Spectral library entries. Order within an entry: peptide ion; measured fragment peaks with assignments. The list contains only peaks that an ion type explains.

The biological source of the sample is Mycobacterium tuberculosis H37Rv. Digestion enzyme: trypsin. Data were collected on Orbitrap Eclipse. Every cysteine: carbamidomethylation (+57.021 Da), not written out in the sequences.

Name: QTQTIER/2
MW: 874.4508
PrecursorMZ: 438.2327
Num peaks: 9
158.094 23 y1-17
175.119 100 y1
304.161 63 y2
417.244 42 y3
429.229 81 prec-18^2
518.295 99 y4
629.335 60 y5-17
646.355 91 y5
747.393 40 y6
Probability: 99%

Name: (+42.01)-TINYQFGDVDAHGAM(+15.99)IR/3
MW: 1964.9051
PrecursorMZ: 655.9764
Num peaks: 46
110.071 15 immonium H
120.081 25 immonium F
136.076 50 immonium Y
175.119 23 y1
228.135 100 int. IN
239.139 83 b2-18
250.119 40 int. NY-28
278.114 21 int. NY
292.130 28 int. YQ
318.682 12 y6-64^2
320.125 24 int. FGD
350.682 20 y6^2
371.194 32 b3
386.202 27 y7^2
391.199 31 int. INY
406.174 24 int. NYQ
443.716 19 y8^2
461.249 12 y9-64^2
493.249 36 y9^2
499.300 50 y5-64
506.272 12 y4
534.255 24 b4
547.274 24 y11-64^2
563.299 78 y5
579.275 71 y11^2
620.808 37 y12-64^2
636.361 41 y6-64
652.809 96 y12^2
700.356 51 y6
707.396 38 y7-64
707.833 31 y13-18^2
708.329 68 y13-17^2
716.838 14 y13^2
771.395 46 y7
798.370 21 y14^2
798.874 27 y14^2 M+1
822.423 51 y8-64
886.422 49 y8
921.491 20 y9-64
922.492 20 y9-64 M+1
985.492 18 y9
1093.539 41 y11-64
1100.528 12 y10
1157.537 45 y11
1240.610 29 y12-64
1304.607 27 y12
Probability: 99%

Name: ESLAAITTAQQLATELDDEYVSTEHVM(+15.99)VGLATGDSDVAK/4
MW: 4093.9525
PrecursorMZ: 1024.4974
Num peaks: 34
203.102 23 int. TT
218.150 29 y2
257.125 29 int. QQ
312.156 76 b3-18
317.219 42 y3
330.166 24 b3
343.199 30 int. SLAA
383.194 77 b4-18
454.230 77 b5-18
472.242 81 b5
519.273 50 y5
567.316 35 b6-18
585.327 48 b6
668.360 28 b7-18
691.329 39 y7
758.369 28 y15^2
769.411 34 b8-18
792.381 54 y8
863.416 67 y9
916.937 85 y18^2
966.474 47 y19^2
976.492 28 y10
986.505 32 b10
1015.498 27 y11-18
1033.513 71 y11
1038.994 25 y20-18^2
1048.006 53 y20^2
1048.505 79 y20^2 M+1
1114.573 36 b11
1215.628 33 y13-64
1227.561 100 y23^2
1279.614 37 y13
1284.114 36 y24^2
1426.167 30 y27-17^2
Probability: 99%